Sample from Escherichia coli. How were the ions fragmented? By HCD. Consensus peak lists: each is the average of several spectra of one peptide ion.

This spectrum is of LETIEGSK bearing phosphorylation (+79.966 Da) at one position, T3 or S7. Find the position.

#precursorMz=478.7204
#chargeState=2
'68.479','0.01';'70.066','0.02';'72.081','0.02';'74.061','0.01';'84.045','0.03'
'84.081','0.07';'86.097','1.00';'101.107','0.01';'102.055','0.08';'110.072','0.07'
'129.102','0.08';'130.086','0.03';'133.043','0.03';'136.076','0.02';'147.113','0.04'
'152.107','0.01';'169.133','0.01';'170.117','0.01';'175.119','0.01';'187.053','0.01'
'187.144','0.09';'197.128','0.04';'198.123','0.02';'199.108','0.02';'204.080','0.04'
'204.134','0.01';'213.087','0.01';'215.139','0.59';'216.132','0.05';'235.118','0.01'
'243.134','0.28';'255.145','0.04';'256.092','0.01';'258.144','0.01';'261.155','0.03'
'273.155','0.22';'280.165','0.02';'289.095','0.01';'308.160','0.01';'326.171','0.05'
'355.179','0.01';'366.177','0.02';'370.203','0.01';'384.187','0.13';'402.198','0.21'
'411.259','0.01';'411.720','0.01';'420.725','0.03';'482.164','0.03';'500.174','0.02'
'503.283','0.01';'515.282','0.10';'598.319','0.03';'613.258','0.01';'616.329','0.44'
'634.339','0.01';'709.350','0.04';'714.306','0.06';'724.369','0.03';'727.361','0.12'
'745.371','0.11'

Modification at S7 explains y4 at 500.174 and y5 at 613.258; modification at T3 does not. S7 is the modified position, so the peptide reads LETIEGS[+79.9663]K.

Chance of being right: 99%
Fragment annotation: 74.061 is T immonium, 84.045 is E-H2O immonium, 84.081 is K-NH3 immonium, 86.097 is L/I immonium, 101.107 is K immonium, 102.055 is E immonium, 129.102 is y1-H2O, 130.086 is y1-NH3, 147.113 is y1, 215.139 is a2, 216.132 is y2-H3PO4, 243.134 is b2, 258.144 is y5-H3PO4++, 273.155 is y3-H3PO4, 326.171 is b3-H2O, 402.198 is y4-H3PO4, 482.164 is y4-H2O, 500.174 is y4, 515.282 is y5-H3PO4, 613.258 is y5, 616.329 is y6-H3PO4, 714.306 is y6, 745.371 is y7-H3PO4